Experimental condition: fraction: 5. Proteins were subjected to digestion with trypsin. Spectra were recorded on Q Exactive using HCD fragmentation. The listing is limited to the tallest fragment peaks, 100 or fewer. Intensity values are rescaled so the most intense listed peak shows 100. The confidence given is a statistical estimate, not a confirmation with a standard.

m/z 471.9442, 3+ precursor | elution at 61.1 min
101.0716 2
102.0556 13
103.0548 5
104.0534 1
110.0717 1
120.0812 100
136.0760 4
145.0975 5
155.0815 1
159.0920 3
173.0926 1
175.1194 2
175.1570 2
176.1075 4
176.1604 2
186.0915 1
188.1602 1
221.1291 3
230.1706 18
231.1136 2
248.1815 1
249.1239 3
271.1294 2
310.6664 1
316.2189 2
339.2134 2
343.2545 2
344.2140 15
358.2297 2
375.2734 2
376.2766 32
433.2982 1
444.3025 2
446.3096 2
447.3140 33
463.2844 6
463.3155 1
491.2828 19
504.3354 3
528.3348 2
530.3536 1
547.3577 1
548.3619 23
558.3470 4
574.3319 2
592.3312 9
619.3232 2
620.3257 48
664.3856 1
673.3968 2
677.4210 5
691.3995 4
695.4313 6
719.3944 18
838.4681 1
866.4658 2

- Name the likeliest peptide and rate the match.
  (tmt)-NFEVFTAK(tmt), 99%

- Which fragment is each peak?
  376.2766 y_1, 447.3140 y_2, 548.3619 y_3, 695.4313 y_4, 344.2140 b_1, 491.2828 b_2, 620.3257 b_3, 719.3944 b_4, 866.4658 b_5, 530.3536 y_3-H2O, 677.4210 y_4-H2O, 339.2134 y_4-H2O 2+, 316.2189 a_1, 463.2844 a_2, 592.3312 a_3, 691.3995 a_4, 838.4681 a_5, 145.0975 TA-CO internal, 155.0815 TA-H2O internal, 173.0926 TA internal, 221.1291 FT-CO internal, 231.1136 FT-H2O internal, 249.1239 FT internal, 102.0556 imm(E), 120.0812 imm(F), 230.1706 tag ion

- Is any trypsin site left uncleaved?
  It has none.

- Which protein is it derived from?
  Cystatin-B (LOC109203571, A0A669CNL5), residues 59 to 66 (other genes whose proteins hold it: 5).